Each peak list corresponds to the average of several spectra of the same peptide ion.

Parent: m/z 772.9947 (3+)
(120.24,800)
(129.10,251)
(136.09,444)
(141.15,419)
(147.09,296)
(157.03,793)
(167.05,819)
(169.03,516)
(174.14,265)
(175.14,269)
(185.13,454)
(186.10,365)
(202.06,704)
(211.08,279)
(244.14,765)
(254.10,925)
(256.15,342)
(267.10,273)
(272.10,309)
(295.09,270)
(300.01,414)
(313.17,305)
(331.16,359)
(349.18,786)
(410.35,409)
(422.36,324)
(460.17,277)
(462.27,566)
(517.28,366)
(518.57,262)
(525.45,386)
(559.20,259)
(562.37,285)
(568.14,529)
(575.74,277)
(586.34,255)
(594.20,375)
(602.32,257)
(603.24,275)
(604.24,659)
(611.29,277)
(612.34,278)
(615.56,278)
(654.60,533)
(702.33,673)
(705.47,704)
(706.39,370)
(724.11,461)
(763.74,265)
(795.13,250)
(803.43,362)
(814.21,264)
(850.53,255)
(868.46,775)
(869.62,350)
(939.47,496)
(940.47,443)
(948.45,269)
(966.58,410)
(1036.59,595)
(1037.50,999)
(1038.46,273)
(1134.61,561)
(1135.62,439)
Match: NSFFDDSVPSSPAYTSGFS(+79.97)PK
Estimated confidence: near certain, 99%
Formula: C101H142N23O38P
Matched intensity: 48%
Bonds covered: 8 of 20
Order taken from the database: N1-S2, F4-S11, A13-Y14, S16-S19
Peak identities:
y1: 147.09
y2: 244.14
y6: 702.33
y7: 803.43
y9: 1037.50
y10: 1134.61
y10^2: 568.14
b2: 202.06
b3: 349.18
b3^2: 175.14
y1-H2O: 129.10
y3-H3PO4: 313.17
y5-H3PO4: 517.28
y7-H3PO4: 705.47
y8-H3PO4: 868.46
y8-H2O: 948.45
y9-H3PO4: 939.47
y11-H3PO4^2: 562.37
y11-H2O^2: 602.32
b3-H2O: 331.16
a2: 174.14
b5 or y11^2: 611.29
F immonium: 120.24
Y immonium: 136.09
y7-H3PO4 13C: 706.39
y8-H3PO4 13C: 869.62
y9 13C: 1038.46
y10 13C: 1135.62

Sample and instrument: This one is from Zea mays. MS2 fragmentation method: HCD. The fragment scans are low resolution (about ±0.5 m/z).